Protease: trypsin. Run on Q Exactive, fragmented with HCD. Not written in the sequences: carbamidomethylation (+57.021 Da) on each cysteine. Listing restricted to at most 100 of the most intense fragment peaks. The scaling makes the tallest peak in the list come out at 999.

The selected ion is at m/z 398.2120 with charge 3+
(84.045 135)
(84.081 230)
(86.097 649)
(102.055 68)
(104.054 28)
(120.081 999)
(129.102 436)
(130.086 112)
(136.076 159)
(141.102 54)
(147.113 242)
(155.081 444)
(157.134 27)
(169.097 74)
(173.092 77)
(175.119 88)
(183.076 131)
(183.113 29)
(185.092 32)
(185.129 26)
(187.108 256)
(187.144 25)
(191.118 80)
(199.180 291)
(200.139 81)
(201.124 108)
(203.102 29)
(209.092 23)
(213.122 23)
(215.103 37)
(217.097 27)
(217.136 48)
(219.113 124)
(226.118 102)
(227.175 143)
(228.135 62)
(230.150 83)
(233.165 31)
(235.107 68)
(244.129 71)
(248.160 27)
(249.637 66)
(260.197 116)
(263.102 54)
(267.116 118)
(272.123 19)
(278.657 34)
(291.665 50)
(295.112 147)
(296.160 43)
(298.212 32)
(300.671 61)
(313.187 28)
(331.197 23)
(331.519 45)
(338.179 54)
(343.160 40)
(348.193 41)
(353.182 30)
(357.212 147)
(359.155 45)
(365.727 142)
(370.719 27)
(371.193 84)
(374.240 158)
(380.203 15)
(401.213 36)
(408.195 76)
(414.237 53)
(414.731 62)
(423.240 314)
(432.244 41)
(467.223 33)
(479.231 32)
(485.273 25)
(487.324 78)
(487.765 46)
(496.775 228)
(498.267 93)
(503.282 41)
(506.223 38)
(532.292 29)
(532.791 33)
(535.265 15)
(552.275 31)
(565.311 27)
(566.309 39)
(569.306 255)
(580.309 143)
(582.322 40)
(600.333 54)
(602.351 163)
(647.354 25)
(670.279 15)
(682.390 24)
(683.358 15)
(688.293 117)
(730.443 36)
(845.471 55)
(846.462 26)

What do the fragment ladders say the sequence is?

The precursor has m/z 398.2120 and charge 3+, which gives a neutral mass of 1191.614 Da.

y ladder, read from the C-terminal end, beginning with water plus a proton (19.018):
y1 147.113: +128.095 = K
y2 260.197: +113.084 = L/I
y3 374.240: +114.043 = N
y4 487.324: +113.084 = L/I
y5 602.351: +115.027 = D
y6 730.443: +128.092 = K
y7 845.471: +115.028 = D
Going from the last y ion to the whole peptide (MH+): 347.15 = a gap of unknown composition

Reading, N- to C-terminus: [347.15 Da]DKDLNLK (unresolved stretches are given as masses). I and L are not distinguished.

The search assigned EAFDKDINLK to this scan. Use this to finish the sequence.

EAF accounts for the 347.15 gap (calc. 347.148).
The whole peptide comes to 1191.614 Da, against 1191.614 measured.

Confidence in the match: 99%
Matched peaks: immonium E-H2O (84.045), immonium K-NH3 (84.081), immonium L/I (86.097), a1 (102.055), immonium F (120.081), y1-H2O (129.102), y1-NH3 (130.086), y1 (147.113), a2 (173.092), b2-H2O (183.076), internal AF-CO (191.118), internal IN-CO (200.139), internal AF (219.113), internal IN (228.135), internal FD-CO (235.107), internal DK (244.129), y2 (260.197), internal FD (263.102), y8+++ (331.519), internal DIN (343.160), y3-NH3 (357.212), internal DKD (359.155), y6++ (365.727), y3 (374.240), y7-H2O++ (414.237), y7-NH3++ (414.731), y7++ (423.240), b8++ (467.223), y4 (487.324), y8-H2O++ (487.765), y8++ (496.775), internal FDKD (506.223), y9++ (532.292), y9++ isotope (532.791), y5 (602.351), b6-H2O (688.293), y6 (730.443), y7 (845.471)